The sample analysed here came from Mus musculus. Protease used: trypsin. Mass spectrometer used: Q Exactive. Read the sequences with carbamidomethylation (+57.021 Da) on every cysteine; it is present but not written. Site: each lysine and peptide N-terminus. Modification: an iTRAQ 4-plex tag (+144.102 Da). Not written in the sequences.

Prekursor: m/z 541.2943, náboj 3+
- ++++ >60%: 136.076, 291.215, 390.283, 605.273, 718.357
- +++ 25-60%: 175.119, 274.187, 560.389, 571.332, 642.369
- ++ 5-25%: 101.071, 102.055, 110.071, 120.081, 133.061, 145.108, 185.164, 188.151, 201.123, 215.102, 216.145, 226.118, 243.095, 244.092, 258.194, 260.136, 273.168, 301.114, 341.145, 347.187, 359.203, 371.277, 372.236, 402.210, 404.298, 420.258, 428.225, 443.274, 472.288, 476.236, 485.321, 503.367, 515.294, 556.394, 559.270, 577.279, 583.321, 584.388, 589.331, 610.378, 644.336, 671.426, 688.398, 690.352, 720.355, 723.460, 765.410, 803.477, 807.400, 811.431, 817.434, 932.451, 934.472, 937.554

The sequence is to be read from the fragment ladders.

Precursor at m/z 541.2943 and 3+, hence neutral mass 1620.861 Da.

y ladder as read from the C-terminus, with water plus a proton (19.018) as the base:
y1 175.119: +156.101 = R
y2 274.187: +99.068 = V
y ion 589.331: +315.144 = a gap that this step does not resolve
y ion 688.398: +99.067 = V
y ion 817.434: +129.036 = E
How far from the last y ion to MH+? 804.43 = a gap that this step does not resolve

b series, read from the N-terminus, starting from a proton (1.007):
b1 273.168: +272.161 = Q with the terminal +144.10
b2 372.236: +99.068 = V
b3 443.274: +71.038 = A
b4 571.332: +128.058 = Q
b5 642.369: +71.037 = A
b7 934.472: +292.103 = perhaps E + Y (order unknown)

Between the cleavages of b 642.369 and y 817.434, by the precursor mass: 163.07 = Y

These steps get as far as QVAQAYEV<315.144>VR, leaving the gaps open.

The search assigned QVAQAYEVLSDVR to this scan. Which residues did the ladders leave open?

The gap of 315.144 is LSD, calculated 315.143.
Its calculated mass is 1620.859 Da, and the precursor gives 1620.861.

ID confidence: 99%
Fragment ions:
136.08 → imm Y
274.19 → y2
642.37 → b5
571.33 → b4
175.12 → y1
817.43 → y7
589.33 → y5
443.27 → b3
688.40 → y6
145.11 → cleaved tag
934.47 → b7
273.17 → b1
372.24 → b2
102.06 → imm E
101.07 → imm Q
811.43 → p^2